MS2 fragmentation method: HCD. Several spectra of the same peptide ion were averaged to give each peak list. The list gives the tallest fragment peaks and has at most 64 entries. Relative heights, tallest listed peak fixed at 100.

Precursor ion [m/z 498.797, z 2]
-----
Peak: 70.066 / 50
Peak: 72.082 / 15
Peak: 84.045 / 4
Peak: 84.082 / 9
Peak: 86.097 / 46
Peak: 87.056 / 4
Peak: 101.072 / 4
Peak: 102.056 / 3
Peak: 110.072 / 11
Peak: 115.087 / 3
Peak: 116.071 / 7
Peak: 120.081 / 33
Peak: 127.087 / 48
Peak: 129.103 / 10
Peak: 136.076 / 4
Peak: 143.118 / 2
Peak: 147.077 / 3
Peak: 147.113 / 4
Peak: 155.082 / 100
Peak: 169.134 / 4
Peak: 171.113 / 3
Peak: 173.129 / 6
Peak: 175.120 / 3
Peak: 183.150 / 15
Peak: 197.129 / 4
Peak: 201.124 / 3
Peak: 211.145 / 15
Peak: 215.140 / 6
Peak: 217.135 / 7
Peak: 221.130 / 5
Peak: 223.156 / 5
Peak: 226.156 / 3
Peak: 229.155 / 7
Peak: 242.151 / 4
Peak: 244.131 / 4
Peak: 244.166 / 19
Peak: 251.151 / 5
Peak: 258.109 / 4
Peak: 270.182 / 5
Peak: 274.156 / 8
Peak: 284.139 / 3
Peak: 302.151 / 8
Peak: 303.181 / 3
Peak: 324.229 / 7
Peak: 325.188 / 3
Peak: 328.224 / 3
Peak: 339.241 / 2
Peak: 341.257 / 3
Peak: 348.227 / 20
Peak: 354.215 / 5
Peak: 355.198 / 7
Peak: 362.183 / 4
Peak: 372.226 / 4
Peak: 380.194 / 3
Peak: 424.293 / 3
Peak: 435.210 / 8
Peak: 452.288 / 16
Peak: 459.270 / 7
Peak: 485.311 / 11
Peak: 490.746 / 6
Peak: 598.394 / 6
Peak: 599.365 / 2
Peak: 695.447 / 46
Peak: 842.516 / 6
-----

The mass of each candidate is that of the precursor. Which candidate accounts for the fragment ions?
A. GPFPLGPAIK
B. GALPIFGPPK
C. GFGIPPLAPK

Result: A, GPFPLGPAIK.

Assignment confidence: near certain, 99%
Matched peaks: 70.066 P immonium, 84.082 K-17 immonium, 86.097 L/I immonium, 120.081 F immonium, 127.087 a2, 129.103 y1-18, 143.118 LG-28 internal, 147.113 y1, 155.082 b2, 171.113 LG internal, 183.150 PL-28 internal, 211.145 PL internal, 274.156 a3, 284.139 b3-18, 302.151 b3, 348.227 y7^2, 485.311 y5, 598.394 y6, 695.447 y7, 842.516 y8